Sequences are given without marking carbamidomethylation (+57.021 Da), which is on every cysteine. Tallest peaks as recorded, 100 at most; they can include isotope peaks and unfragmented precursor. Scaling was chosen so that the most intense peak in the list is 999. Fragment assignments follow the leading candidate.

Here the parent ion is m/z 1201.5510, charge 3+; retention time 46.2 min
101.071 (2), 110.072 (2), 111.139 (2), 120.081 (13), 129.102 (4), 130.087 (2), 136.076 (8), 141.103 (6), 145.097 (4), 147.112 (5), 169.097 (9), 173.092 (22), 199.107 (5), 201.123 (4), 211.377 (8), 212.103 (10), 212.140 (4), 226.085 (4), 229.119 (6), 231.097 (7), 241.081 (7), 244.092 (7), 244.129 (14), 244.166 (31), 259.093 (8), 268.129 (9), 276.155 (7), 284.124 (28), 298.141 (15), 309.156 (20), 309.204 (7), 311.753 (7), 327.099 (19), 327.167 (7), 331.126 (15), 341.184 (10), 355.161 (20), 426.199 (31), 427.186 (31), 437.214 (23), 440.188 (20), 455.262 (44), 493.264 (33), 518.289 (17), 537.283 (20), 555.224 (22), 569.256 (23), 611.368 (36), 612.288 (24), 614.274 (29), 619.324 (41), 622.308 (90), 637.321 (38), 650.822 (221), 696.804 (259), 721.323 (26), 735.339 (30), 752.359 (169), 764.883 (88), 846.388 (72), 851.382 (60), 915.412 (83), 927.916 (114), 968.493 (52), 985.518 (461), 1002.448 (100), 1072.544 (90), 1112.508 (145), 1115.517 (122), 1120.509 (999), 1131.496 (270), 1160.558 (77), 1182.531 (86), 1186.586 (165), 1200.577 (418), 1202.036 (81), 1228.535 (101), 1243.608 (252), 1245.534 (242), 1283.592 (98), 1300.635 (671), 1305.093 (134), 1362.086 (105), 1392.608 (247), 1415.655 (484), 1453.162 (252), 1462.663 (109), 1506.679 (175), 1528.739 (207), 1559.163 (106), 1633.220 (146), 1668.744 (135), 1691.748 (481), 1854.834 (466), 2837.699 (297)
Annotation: {"147.112": "y1 +K", "244.166": "y2 +P", "455.262": "y4 +PN", "611.368": "y5 +R", "985.518": "y8 +PNY", "493.264": "y8²⁺", "1072.544": "y9 +S", "1186.586": "y10 +N", "1243.608": "y11 +G", "622.308": "y11²⁺", "1300.635": "y12 +G", "650.822": "y12²⁺", "1415.655": "y13 +D", "1528.739": "y14 +L", "764.883": "y14²⁺", "1691.748": "y15 +M[Dioxidation]", "846.388": "y15²⁺", "1854.834": "y16 +Y", "927.916": "y16²⁺", "1362.086": "y23²⁺", "1120.509": "y29³⁺", "173.092": "b2 +TA", "244.129": "b3 +A", "341.184": "b4 +P", "129.102": "y1-H2O", "130.087": "y1-NH3", "968.493": "y8-NH3", "1283.592": "y12-NH3", "1453.162": "y25-H2O²⁺", "1228.535": "b12-NH3", "145.097": "a2", "141.103": "internal AP-CO", "169.097": "internal AP", "201.123": "internal SL", "212.103": "internal PN", "229.119": "internal LD", "244.092": "internal EN", "309.156": "internal PPN", "327.099": "internal YM[Dioxidation]", "437.214": "internal PPNQ", "101.071": "imm. Q", "120.081": "imm. F", "136.076": "imm. Y"}
Peptide: TAAPPNQSLDYSENFLYM[Dioxidation]LDGGNSPNYRPNPK
ID confidence: strong, 90%
PTMs: dioxidation on M18
Formula: C157H232N42O54S
Mass error: -3.0 ppm
Bond coverage: 17 of 31

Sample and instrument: Sample: Polytomella sp. SAG 198.80. Peptides were produced with trypsin as the protease. Tandem mass spectra were obtained on Q Exactive HF.